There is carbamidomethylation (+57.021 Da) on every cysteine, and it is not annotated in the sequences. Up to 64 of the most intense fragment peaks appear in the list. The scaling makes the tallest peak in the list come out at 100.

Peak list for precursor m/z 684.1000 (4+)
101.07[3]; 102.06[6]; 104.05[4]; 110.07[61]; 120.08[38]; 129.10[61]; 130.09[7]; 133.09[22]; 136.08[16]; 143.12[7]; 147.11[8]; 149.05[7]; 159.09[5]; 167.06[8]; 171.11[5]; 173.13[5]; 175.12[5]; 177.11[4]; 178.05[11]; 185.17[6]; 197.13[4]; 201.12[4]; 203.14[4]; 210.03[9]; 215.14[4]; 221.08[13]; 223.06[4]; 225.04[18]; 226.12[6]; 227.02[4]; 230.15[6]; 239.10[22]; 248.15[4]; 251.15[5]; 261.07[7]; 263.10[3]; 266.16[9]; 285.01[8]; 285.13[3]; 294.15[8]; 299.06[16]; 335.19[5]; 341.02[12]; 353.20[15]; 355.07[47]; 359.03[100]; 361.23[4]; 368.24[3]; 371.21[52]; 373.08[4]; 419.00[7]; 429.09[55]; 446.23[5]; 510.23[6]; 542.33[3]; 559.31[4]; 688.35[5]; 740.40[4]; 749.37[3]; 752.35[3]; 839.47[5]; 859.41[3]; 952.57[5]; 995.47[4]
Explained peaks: 147.11 is y1, 294.15 is y2, 510.23 is y4, 752.35 is y6, 995.47 is y8, 266.16 is b2, 740.40 is b6, 839.47 is b7, 952.57 is b8, 129.10 is y1-H2O, 130.09 is y1-NH3, 230.15 is y2-CH4SO, 559.31 is y5-CH4SO, 688.35 is y6-CH4SO, 248.15 is b2-H2O, 361.23 is b3-H2O, 102.06 is immonium E, 104.05 is immonium M, 110.07 is immonium H, 120.08 is immonium F
Call: HKLVDFVIHFMEEIDKEISEM(ox)K
Posterior probability: 90%
Modifications: oxidation on M21 | Calculated monoisotopic mass: 2732.3554 Da | Error: +5.7 ppm | Explained intensity: 31% | Cleavages seen: 9 of 21 | From protein: Actin-related protein 2/3 complex subunit 4 (ARPC4, P59998) | Location: 129-150 | Taxon: Homo sapiens | Residues whose order the peaks leave open: H1-K2, L3-F6, H9-I14, D15-K16, E17-I18, S19-E20

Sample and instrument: The sample was obtained from Homo sapiens. Digestion protease: trypsin. Fragmentation mode: HCD.